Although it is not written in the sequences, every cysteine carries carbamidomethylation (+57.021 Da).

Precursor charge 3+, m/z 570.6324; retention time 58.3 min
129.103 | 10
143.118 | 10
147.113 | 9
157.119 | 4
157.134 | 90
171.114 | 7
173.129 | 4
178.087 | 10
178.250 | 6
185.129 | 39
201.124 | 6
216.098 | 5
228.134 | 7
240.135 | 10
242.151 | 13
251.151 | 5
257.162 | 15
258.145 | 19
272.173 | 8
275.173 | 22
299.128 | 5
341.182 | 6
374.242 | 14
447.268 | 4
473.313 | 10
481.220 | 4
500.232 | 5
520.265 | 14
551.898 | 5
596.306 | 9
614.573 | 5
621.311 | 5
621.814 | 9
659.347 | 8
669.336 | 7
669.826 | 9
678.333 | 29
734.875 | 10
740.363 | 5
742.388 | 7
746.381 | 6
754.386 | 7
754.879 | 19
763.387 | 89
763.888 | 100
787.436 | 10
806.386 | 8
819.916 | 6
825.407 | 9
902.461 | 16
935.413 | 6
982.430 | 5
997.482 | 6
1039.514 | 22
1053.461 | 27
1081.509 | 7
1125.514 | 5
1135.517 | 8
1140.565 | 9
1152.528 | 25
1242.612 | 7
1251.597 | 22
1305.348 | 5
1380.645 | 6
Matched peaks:
ion	m/z
y14++ 13C	763.888
a2	157.134
y14++	763.387
b2	185.129
y12++	678.333
y2	275.173
y9	1039.514
y2-NH3	258.145
y14-NH3++	754.879
y8	902.461
y2-H2O	257.162
y3	374.242
y9++	520.265
b3	242.151
y1-H2O	129.103
y13++	734.875
y4	473.313
int(LG-CO)	143.118
y7	787.436
y1	147.113
y10	1140.565
y12-NH3++	669.826
y12-H2O++	669.336
y14-H2O++	754.386
int(LG)	171.114
int(LN)	228.134
y11++	621.311
int(NT)	216.098
Assignment: ALGLNTTHDNAEVVQK
Estimated probability: 99%
Close rivals: none
PTMs: none; Elemental formula: C72H120N22O26; Bonds covered: 12 of 15; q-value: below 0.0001; Source protein: Pyrroline-5-carboxylate reductase (pycr-1, Q21544); Protein's organism: Caenorhabditis elegans; Neutral mass: 1708.875 Da

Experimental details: The sample was sourced from Caenorhabditis elegans. The sample: material: whole body; genotype: wild type; treatment: Escherichia coli OP50 (control); time: 12 h post L4 (young adult); medium: peptone-free medium plates. Digestion was done with trypsin. Fragmentation was carried out by HCD, with Orbitrap Fusion Lumos as the instrument.